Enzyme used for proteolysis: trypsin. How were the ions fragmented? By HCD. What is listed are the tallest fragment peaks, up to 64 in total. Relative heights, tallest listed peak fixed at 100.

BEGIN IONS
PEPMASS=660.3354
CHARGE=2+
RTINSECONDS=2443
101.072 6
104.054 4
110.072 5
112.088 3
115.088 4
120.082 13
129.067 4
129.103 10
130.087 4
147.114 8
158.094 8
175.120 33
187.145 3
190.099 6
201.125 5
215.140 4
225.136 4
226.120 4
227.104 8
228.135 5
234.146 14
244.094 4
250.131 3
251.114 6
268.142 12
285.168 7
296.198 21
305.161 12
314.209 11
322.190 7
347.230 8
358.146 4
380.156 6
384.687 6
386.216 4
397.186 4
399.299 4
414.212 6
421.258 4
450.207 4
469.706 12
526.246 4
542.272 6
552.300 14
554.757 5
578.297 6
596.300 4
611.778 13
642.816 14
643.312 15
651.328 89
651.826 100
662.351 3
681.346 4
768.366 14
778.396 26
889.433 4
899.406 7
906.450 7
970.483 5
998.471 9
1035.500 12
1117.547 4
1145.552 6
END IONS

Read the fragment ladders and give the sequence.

Taking the precursor at m/z 660.3354 with its charge of 2+, we get a neutral mass of 1318.656 Da.

In the y series, reading runs from the C-terminus and begins at water plus a proton (19.018):
y1 175.120: +156.102 = R
y2 322.190: +147.070 = F
y3 421.258: +99.068 = V
y4 552.300: +131.042 = M
y5 681.346: +129.046 = E
y6 778.396: +97.050 = P
y7 906.450: +128.054 = Q
y8 1035.500: +129.050 = E
From: last y ion; to: whole peptide (MH+); difference: 284.16 = a gap (could be Q + R, in either order)

Series: b; read from: N-terminus; start: a proton (1.007):
b2 285.168: +284.161 = a gap (could be Q + R, in either order)
b3 414.212: +129.044 = E
b4 542.272: +128.060 = Q
b6 768.366: +226.094 = a gap (could be E + P, in either order)
b7 899.406: +131.040 = M
b8 998.471: +99.065 = V
b9 1145.552: +147.081 = F
Remaining mass between the last b ion and MH+ - H2O: 156.10 = R

These singly charged ions give only part of the sequence: {284.161}EQPEMVFR.

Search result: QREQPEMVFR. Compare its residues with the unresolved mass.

QR weighs 284.160, for the gap of 284.161.
Whole peptide: calculated 1318.645 Da, measured 1318.656.

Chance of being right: 0.99
Interpreted peaks: 101.072 -> a1+ | 104.054 -> immonium M | 112.088 -> immonium R-NH3 | 120.082 -> immonium F | 158.094 -> y1-NH3+ | 175.120 -> y1+ | 226.120 -> int. QP | 227.104 -> int. PE | 268.142 -> b2-NH3+ | 285.168 -> b2+ | 305.161 -> y2-NH3+ | 322.190 -> y2+ | 358.146 -> int. PEM | 384.687 -> b6++ | 386.216 -> a3+ | 397.186 -> b3-NH3+ | 414.212 -> b3+ | 421.258 -> y3+ | 450.207 -> b7++ | 542.272 -> b4+ | 552.300 -> y4+ | 596.300 -> y9++ | 651.328 -> prec-H2O++ | 651.826 -> prec-NH3++ | 681.346 -> y5+ | 768.366 -> b6+ | 778.396 -> y6+ | 889.433 -> y7-NH3+ | 899.406 -> b7+ | 906.450 -> y7+ | 970.483 -> a8+ | 998.471 -> b8+ | 1035.500 -> y8+ | 1117.547 -> a9+ | 1145.552 -> b9+